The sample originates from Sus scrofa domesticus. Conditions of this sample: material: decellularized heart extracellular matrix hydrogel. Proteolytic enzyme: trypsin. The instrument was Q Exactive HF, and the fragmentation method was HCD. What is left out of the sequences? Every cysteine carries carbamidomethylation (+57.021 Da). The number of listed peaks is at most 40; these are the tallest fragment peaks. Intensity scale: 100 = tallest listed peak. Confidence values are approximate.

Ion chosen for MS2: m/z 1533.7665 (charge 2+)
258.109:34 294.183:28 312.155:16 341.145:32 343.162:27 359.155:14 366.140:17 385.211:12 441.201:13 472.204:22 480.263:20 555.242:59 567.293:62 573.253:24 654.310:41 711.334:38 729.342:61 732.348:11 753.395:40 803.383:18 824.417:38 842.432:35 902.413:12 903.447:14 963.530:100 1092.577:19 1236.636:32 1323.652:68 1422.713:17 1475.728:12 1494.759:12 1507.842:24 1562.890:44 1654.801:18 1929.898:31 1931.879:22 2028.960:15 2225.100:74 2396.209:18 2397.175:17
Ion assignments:
258.109 → int. QE
294.183 → y2
341.145 → int. QET-H2O
343.162 → b3
359.155 → int. QET
472.204 → b4
480.263 → y3
555.242 → b5-H2O
567.293 → y4
573.253 → b5
654.310 → b6-H2O
711.334 → b7-H2O
729.342 → b7
753.395 → y6
824.417 → b8-H2O
842.432 → b8
963.530 → y8
1092.577 → y9
1236.636 → y11
1323.652 → y12
1422.713 → y13
1929.898 → y17
2028.960 → y18
2225.100 → y20
Possible peptides:
* DVQETVGLPVVFECAVSGSEPISVSWFK 0.99
Modified residues: only the fixed ones; Share of listed intensity explained: 77%; Bond coverage: 16 of 27; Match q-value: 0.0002; Neutral mass: 3065.518 Da